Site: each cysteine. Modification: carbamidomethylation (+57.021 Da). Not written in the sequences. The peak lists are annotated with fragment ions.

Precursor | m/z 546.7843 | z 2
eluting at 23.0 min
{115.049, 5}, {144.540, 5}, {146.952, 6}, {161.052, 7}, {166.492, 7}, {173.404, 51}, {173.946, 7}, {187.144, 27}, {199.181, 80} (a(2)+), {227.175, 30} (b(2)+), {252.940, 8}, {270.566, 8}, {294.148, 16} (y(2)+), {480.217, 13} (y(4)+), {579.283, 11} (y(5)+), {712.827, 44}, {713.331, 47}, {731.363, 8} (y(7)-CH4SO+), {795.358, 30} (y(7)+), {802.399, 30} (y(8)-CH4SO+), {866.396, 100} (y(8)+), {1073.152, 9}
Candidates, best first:
#1 LIASEVADM(+15.99)K - 99%
Molecular formula: C46H81N11O17S; Calculated monoisotopic mass: 1091.5533 Da; Intensity explained: 58%; Bond coverage: 5 of 9; Organism: Ferrimicrobium acidiphilum; Precursor neutral mass: 1091.554 Da; Stretches of unproven order: S4-E5, A7-D8, M9-K10

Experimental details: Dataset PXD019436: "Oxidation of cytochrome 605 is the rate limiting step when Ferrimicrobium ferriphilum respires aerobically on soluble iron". Derived from Ferrimicrobium acidiphilum DSM 19497. Experimental condition: strain: DSM 19497; material: cells. The digesting enzyme was trypsin. Instrument: Orbitrap Fusion (fragmentation by HCD).